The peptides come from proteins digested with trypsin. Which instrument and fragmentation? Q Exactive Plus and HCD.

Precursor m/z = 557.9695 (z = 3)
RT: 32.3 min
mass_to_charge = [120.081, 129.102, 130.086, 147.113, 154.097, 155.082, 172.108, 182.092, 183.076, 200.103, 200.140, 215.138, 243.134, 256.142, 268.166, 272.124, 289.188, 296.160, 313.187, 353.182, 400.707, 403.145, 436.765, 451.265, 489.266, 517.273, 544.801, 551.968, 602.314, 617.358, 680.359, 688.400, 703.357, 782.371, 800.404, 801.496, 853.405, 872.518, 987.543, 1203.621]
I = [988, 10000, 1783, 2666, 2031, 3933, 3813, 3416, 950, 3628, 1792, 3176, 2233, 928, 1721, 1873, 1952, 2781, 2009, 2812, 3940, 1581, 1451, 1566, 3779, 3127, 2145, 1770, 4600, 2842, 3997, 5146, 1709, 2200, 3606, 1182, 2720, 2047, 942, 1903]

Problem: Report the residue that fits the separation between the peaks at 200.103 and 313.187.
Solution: Peak-to-peak difference 113.084; matches leucine or isoleucine (L/I), residue mass 113.084.

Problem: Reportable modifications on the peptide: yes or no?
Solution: No, there is none to report.

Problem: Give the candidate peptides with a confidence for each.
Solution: QAIGVDTDALAKAEAAK, firm, 99%

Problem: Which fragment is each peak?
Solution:
mz,ion
147.113,y1 +K
289.188,y3 +AA
489.266,y5 +AE
617.358,y6 +K
688.400,y7 +A
872.518,y9 +AL
436.765,y9^2
987.543,y10 +D
544.801,y11^2 +T
1203.621,y12 +D
602.314,y12^2
680.359,y14^2 +GV
200.103,b2 +QA
313.187,b3 +I
129.102,y1-H2O
130.086,y1-NH3
200.140,y2-H2O
182.092,b2-H2O
183.076,b2-NH3
296.160,b3-NH3
353.182,b4-NH3
451.265,b5-H2O
782.371,b8-H2O
853.405,b9-H2O
172.108,a2
551.968,prec-H2O^3
272.124,internal GVD
403.145,internal DTDA

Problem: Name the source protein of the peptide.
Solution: Parvulin-like PPIase (CCNA_01971, A0A0H3C975), residues 632 to 648.

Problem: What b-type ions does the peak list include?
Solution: b2 and b3.

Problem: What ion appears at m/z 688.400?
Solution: m/z 688.400 corresponds to y7, i.e. the last 7 residues (AKAEAAK), charge 1+.

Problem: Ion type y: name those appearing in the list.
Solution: y1, y3, y5, y6, y7, y9, y10, y11, y12 and y14.